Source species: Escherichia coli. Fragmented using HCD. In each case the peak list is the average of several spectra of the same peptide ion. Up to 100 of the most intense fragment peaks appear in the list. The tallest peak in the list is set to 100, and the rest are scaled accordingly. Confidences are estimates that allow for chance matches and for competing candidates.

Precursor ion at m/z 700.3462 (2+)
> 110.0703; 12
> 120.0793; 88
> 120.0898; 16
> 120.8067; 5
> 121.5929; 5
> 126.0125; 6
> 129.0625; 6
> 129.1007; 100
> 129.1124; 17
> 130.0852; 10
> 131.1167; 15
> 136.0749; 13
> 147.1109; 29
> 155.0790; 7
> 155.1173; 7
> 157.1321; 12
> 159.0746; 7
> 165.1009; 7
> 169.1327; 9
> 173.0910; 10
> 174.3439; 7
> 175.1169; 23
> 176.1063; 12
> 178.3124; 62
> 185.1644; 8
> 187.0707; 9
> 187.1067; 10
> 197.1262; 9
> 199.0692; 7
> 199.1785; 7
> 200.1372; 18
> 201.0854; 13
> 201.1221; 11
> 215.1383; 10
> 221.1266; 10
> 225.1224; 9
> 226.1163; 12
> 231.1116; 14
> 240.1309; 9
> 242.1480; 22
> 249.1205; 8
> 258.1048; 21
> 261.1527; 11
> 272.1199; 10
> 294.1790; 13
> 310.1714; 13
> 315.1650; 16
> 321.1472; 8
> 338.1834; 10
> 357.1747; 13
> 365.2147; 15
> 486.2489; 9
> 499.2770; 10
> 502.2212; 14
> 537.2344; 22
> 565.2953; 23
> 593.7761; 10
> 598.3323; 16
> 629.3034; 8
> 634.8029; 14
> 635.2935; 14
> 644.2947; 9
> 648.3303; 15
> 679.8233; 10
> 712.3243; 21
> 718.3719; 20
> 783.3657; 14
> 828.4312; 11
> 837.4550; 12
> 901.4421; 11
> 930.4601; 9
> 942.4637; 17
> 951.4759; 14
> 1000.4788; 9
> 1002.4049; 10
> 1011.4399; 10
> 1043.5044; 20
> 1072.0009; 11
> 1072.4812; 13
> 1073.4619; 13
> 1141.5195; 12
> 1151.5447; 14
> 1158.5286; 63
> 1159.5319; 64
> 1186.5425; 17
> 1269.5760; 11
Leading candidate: IQDTNETLFYR - very high
PTMs: none
Calculated mass: 1398.6779 Da
Bonds covered: 7 of 10
Peak assignments:
175.1169 → y1
338.1834 → y2
598.3323 → y4
828.4312 → y6
942.4637 → y7
1043.5044 → y8
1158.5286 → y9
242.1480 → b2
357.1747 → b3
321.1472 → y2-NH3
1141.5195 → y9-NH3
1269.5760 → y10-NH3
634.8029 → y10-H2O++
635.2935 → y10-NH3++
225.1224 → b2-NH3
120.0793 → Imm-F
129.1124 → Imm-R
136.0749 → Imm-Y
1159.5319 → y9 isotope